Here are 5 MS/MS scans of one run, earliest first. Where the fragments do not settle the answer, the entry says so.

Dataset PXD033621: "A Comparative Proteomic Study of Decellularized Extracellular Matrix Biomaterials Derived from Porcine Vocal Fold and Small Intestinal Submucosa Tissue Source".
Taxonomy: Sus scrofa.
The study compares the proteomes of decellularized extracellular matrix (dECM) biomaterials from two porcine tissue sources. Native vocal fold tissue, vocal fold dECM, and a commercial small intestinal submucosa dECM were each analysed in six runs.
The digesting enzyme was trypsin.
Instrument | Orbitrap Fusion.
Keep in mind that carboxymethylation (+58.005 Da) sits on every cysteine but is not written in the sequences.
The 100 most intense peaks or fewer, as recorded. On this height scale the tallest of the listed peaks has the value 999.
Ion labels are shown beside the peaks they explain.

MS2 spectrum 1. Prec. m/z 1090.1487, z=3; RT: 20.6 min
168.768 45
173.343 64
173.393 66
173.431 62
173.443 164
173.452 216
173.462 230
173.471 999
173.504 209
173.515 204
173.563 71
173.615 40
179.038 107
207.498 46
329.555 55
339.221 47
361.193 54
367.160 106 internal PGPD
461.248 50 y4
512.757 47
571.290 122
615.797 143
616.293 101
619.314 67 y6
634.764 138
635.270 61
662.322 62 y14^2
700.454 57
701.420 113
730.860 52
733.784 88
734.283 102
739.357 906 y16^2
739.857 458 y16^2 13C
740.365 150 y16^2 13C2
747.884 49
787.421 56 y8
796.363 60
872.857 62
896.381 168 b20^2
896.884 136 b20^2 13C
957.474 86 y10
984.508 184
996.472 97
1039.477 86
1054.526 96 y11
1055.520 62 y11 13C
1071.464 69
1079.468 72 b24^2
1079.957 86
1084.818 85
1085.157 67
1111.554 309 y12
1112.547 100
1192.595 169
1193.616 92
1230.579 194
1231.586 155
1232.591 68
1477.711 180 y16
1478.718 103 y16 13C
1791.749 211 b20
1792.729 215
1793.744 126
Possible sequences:
1) GPAGP[Oxidation]P[Oxidation]GGPGDKGDP[Oxidation]GEDGQPGPDGPP[Oxidation]GPAGTTGQR 10%
2) GP[Oxidation]AGPP[Oxidation]GGPGDKGDP[Oxidation]GEDGQPGPDGPP[Oxidation]GPAGTTGQR 10%
3) GPAGP[Oxidation]P[Oxidation]GGP[Oxidation]GDKGDPGEDGQPGPDGPP[Oxidation]GPAGTTGQR 10%
4) GP[Oxidation]AGPP[Oxidation]GGP[Oxidation]GDKGDPGEDGQPGPDGPP[Oxidation]GPAGTTGQR 10%
5) another sequence or form 60%
The site of the modification is ambiguous.

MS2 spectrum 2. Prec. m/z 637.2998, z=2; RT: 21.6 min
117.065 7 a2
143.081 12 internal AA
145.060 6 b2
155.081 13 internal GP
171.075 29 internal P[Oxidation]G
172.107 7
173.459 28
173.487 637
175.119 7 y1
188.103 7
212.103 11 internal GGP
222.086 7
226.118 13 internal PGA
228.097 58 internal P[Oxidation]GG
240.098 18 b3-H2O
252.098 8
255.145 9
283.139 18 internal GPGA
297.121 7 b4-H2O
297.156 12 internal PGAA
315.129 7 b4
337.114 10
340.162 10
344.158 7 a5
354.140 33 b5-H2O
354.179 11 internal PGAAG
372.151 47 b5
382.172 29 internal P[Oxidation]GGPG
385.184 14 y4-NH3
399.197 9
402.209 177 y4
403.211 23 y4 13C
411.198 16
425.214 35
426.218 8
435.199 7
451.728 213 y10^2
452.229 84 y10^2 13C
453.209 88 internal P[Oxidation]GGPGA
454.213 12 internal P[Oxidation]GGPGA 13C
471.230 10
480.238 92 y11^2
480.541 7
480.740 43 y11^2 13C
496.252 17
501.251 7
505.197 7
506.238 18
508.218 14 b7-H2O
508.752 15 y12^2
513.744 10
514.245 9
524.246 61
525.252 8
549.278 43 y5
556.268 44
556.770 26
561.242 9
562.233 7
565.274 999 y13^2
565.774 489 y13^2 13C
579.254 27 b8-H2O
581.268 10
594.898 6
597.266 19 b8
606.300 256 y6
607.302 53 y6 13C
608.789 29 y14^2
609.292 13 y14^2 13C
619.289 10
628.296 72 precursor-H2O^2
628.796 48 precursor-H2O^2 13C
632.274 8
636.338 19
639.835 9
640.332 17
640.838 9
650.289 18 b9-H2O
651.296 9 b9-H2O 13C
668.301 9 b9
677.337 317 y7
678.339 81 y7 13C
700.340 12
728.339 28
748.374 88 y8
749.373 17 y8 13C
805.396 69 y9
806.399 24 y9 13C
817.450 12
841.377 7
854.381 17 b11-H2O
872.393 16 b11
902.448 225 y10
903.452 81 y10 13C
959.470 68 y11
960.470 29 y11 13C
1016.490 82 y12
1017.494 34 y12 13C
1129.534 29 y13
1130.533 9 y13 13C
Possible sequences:
1) GSP[Oxidation]GGPGAAGFP[Oxidation]GGR 75%
2) another sequence or form 25%

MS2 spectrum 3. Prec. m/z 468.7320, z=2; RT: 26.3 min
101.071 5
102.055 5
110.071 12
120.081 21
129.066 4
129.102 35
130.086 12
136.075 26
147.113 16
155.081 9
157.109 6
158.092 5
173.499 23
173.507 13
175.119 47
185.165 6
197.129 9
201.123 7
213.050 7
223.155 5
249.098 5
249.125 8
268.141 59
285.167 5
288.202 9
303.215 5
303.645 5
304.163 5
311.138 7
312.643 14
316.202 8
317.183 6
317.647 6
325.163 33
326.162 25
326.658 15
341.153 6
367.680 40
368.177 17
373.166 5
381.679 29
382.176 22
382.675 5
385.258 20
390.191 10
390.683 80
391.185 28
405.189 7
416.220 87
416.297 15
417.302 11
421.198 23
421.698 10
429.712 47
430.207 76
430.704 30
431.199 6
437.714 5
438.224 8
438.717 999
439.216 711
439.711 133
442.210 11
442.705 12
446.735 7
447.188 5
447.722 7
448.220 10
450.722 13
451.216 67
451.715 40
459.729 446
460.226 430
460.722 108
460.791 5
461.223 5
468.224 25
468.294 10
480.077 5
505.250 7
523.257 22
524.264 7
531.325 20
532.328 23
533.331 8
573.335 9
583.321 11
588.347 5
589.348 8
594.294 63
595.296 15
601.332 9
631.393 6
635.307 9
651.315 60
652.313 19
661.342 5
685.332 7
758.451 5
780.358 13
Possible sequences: no peptide assigned

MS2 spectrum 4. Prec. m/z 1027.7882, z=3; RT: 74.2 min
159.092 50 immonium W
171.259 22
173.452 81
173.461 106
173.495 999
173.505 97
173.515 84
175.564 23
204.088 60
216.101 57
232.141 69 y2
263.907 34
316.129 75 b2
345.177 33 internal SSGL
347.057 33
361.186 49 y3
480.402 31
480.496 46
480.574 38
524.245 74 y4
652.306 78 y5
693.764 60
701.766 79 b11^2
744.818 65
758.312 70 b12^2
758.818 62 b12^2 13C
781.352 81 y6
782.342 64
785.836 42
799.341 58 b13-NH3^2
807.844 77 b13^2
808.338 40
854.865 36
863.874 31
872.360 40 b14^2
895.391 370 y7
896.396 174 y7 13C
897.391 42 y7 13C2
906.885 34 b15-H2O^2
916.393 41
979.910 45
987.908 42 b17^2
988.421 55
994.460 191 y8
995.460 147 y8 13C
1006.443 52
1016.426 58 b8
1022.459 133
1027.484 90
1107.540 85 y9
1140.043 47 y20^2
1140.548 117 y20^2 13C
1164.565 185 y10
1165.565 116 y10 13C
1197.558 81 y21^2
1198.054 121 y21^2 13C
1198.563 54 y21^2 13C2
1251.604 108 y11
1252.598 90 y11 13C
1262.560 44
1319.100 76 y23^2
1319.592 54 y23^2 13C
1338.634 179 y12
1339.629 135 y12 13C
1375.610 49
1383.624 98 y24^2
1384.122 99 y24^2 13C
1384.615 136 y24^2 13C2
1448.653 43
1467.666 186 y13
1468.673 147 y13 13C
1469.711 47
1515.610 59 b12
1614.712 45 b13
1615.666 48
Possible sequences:
1) WEENEN[Deamidated]GRCPQLVESSGLVNEQYEGR 90%
Theoretical neutral mass: 3080.3418 Da
Explained intensity: 61%

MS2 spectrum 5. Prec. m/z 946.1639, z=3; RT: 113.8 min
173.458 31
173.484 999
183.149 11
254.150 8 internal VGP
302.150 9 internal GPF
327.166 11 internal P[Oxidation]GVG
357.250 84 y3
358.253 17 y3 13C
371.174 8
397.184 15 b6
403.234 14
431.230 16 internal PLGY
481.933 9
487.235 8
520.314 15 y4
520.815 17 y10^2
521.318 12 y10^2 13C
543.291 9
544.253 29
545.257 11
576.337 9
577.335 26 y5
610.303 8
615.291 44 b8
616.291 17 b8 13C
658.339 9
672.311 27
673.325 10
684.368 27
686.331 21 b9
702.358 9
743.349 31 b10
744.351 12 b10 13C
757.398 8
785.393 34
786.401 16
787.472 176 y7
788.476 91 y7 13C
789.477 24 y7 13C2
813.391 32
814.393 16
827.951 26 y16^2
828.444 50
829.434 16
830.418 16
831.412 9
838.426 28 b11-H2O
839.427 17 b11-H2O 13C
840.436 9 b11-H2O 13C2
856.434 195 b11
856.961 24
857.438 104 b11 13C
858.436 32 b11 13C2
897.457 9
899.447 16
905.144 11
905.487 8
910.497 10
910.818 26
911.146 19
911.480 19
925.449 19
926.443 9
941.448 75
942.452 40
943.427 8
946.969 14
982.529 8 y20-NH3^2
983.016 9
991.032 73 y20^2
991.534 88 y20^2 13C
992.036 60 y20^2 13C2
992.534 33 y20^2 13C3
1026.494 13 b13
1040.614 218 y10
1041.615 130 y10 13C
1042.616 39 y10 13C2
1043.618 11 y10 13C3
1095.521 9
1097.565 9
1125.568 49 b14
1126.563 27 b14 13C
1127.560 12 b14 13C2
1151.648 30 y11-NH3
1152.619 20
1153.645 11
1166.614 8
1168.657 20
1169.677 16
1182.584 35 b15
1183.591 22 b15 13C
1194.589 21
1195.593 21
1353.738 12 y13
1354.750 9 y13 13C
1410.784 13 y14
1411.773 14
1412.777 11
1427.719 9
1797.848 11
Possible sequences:
1) APGGGGAFAGIP[Oxidation]GVGPFGGQQPGVPLGYPIK 70%
2) another sequence or form 30%